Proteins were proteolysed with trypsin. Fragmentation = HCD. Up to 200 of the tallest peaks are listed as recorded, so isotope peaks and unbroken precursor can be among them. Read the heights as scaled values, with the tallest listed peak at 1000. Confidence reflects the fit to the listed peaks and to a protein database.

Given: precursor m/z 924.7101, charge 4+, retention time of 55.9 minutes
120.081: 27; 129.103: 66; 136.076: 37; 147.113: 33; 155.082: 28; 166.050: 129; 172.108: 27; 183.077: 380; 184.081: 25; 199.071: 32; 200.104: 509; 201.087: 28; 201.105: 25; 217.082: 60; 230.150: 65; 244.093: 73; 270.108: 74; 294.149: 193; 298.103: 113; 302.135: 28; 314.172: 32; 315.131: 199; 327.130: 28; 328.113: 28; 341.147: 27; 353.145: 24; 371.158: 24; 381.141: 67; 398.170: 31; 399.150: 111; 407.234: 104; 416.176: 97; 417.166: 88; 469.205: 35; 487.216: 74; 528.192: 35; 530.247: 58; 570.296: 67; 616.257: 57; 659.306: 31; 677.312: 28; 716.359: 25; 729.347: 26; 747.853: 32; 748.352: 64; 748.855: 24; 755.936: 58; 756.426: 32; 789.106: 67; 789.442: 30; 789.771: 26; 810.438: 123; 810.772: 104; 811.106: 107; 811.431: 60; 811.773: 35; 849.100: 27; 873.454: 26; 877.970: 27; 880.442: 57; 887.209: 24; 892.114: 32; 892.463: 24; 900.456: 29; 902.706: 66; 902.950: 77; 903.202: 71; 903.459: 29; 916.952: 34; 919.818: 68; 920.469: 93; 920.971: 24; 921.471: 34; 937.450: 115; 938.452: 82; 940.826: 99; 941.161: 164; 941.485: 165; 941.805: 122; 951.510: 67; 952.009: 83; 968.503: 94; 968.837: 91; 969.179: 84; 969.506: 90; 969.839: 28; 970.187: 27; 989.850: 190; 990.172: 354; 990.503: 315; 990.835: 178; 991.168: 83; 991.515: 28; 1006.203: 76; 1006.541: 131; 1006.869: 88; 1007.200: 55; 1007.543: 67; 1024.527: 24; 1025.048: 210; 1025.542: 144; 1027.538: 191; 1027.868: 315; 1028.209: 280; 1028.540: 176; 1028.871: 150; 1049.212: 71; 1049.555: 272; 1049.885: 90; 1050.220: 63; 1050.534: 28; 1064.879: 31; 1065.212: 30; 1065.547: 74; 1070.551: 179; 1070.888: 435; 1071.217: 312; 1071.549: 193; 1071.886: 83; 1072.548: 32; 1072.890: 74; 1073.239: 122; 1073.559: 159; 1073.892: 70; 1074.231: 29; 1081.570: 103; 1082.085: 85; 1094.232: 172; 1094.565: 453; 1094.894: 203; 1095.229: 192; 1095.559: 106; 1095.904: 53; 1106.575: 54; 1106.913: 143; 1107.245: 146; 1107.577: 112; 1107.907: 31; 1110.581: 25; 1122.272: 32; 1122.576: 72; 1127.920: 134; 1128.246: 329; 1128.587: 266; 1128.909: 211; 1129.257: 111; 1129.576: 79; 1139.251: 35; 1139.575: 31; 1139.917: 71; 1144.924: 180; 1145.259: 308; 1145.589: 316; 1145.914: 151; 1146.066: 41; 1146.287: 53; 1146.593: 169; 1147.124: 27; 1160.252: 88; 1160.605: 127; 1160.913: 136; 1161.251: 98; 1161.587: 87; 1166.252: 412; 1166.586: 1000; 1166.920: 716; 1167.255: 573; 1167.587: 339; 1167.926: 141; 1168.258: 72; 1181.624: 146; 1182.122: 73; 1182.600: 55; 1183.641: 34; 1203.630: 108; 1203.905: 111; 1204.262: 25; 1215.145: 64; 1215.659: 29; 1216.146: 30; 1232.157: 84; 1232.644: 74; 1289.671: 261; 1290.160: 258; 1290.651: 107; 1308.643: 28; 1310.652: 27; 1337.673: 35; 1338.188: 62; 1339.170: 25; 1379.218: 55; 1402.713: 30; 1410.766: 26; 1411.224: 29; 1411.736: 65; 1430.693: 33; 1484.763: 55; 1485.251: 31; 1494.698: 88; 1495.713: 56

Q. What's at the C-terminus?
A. The residue is lysine (K).

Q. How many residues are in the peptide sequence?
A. A total of 32 residues.

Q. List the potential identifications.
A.
* AQDTAELFFEDIRLPASALLGEENKGFYYIM(ox)K, probability 0.99

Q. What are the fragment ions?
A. 147.113 -> y1; 294.149 -> y2; 407.234 -> y3; 570.296 -> y4; 880.442 -> y6; 937.450 -> y7; 1065.547 -> y8; 1308.643 -> y10; 1494.698 -> y12; 747.853 -> y12²⁺; 1215.145 -> y21²⁺; 810.438 -> y21³⁺; 940.826 -> y24³⁺; 989.850 -> y25³⁺; 1027.538 -> y26³⁺; 1070.551 -> y27³⁺; 1094.232 -> y28³⁺; 1127.920 -> y29³⁺; 1166.252 -> y30³⁺; 200.104 -> b2; 315.131 -> b3; 416.176 -> b4; 487.216 -> b5; 616.257 -> b6; 729.347 -> b7; 920.469 -> b25³⁺; 129.103 -> y1-H2O; 230.150 -> y2-CH4SO; 873.454 -> y7-CH4SO; 1430.693 -> y12-CH4SO; 183.077 -> b2-NH3; 298.103 -> b3-NH3; 398.170 -> b4-H2O; 399.150 -> b4-NH3; 469.205 -> b5-H2O; 900.456 -> b16-H2O²⁺; 172.108 -> a2; 302.135 -> TAE internal; 314.172 -> AEL internal; 417.166 -> DTAE internal; 120.081 -> Imm-F; 136.076 -> Imm-Y; 184.081 -> b2-NH3+i; 201.105 -> b2+i; 810.772 -> y21³⁺+i; 811.106 -> y21³⁺+2i; 938.452 -> y7+i; 941.161 -> y24³⁺+i; 1027.868 -> y26³⁺+i; 1028.209 -> y26³⁺+2i; 1028.540 -> y26³⁺+3i; 1070.888 -> y27³⁺+i; 1071.217 -> y27³⁺+2i; 1071.549 -> y27³⁺+3i; 1094.565 -> y28³⁺+i; 1094.894 -> y28³⁺+2i; 1095.229 -> y28³⁺+3i; 1128.246 -> y29³⁺+i; 1128.587 -> y29³⁺+2i; 1166.586 -> y30³⁺+i; 1166.920 -> y30³⁺+2i; 1167.255 -> y30³⁺+3i; 1495.713 -> y12+i

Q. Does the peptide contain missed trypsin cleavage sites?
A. The sequence shows 2: after R13 and K25.

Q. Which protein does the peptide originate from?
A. Long-chain specific acyl-CoA dehydrogenase, mitochondrial (ACADL, P28330), residues 255 to 286.

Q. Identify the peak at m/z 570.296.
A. m/z 570.296 is labelled y4, which refers to the last 4 residues (YIMK), charge 1+.